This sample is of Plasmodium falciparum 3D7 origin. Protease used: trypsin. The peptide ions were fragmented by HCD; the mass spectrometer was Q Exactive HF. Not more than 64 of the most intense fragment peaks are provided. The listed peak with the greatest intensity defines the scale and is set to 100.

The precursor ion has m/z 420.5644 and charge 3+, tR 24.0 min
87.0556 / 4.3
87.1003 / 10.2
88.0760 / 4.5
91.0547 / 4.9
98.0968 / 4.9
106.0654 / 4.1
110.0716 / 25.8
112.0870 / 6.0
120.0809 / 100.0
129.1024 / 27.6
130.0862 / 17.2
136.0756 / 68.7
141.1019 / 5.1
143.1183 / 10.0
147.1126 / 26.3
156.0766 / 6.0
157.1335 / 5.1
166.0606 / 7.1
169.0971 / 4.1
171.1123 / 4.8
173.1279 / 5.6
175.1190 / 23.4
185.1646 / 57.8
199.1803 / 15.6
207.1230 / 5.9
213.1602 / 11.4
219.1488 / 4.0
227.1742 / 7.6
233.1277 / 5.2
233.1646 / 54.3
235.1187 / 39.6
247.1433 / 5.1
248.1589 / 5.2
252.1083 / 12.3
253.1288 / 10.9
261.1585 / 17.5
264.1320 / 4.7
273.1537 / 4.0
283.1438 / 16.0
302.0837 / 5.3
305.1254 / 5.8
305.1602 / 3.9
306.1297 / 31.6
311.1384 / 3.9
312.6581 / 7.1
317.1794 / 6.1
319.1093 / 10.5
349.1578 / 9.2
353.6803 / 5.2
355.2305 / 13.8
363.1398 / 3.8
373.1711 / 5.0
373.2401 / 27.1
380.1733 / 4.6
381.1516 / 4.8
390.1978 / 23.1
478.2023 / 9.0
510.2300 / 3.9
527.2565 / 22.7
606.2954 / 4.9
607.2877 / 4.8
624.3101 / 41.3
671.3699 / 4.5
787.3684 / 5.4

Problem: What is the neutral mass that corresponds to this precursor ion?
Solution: 1258.671 Da, i.e. (m/z − 1.00728) × 3.

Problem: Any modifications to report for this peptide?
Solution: None.

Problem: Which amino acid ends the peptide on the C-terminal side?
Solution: Lysine, symbol K.

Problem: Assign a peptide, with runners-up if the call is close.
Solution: VILFYPHNEK
Reliability: confident

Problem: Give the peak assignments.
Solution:
- 87.0556: immonium N
- 110.0716: immonium H
- 120.0809: immonium F
- 129.1024: y1-H2O
- 130.0862: y1-NH3
- 136.0756: immonium Y
- 147.1126: y1
- 185.1646: a2
- 199.1803: int IL-CO
- 207.1230: int PH-CO
- 213.1602: b2
- 227.1742: int IL
- 233.1646: int LF-CO
- 235.1187: int PH
- 252.1083: int HN
- 261.1585: int LF
- 264.1320: y4²⁺
- 283.1438: int FY-CO
- 311.1384: int FY
- 312.6581: y5²⁺
- 363.1398: int HNE-H2O
- 373.1711: y3-NH3
- 381.1516: int HNE
- 390.1978: y3
- 478.2023: int PHNE
- 510.2300: y4-NH3
- 527.2565: y4
- 606.2954: y5-H2O
- 607.2877: y5-NH3
- 624.3101: y5
- 787.3684: y6

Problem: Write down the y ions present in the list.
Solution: y1, y3, y4, y5 and y6.

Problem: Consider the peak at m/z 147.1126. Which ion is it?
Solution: The ion observed at m/z 147.1126 is y1. It represents the last residue (K), charge 1+.